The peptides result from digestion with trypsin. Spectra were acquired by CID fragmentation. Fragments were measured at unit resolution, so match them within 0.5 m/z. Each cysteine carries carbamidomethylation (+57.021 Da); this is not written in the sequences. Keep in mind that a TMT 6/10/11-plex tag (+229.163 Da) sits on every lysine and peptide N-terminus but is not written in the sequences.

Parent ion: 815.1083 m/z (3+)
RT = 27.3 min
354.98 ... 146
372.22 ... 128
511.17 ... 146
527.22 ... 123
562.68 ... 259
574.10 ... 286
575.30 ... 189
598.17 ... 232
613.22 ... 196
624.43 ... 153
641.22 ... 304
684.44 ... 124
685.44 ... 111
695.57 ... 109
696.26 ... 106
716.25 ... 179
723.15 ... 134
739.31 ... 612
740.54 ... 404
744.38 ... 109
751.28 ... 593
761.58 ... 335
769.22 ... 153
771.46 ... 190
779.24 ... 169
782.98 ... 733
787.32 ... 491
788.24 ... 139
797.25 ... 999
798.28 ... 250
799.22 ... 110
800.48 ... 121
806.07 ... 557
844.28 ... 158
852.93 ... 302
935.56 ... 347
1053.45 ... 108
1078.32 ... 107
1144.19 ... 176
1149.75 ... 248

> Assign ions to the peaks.
574.10 [y5], 1149.75 [y8 +AFK], 696.26 [y11^2+ +AAV], 852.93 [y14^2+ +QGE], 511.17 [b3 +GSH], 624.43 [b4 +L], 739.31 [b5 +D], 1053.45 [b8 +QGE], 527.22 [b8^2+], 562.68 [b9^2+ +A], 598.17 [b10^2+ +A], 935.56 [b14^2+], 1078.32 [b17^2+ +PTS]

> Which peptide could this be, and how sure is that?
GSHLDQGEAAVAFKPTSNR
Match confidence: very strong

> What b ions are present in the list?
b3, b4, b5, b8, b9, b10, b14 and b17.

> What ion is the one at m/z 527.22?
m/z 527.22 is due to b8^2+, that is, the first 8 residues (GSHLDQGE), charge 2+.

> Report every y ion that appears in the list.
y5, y8, y11 and y14.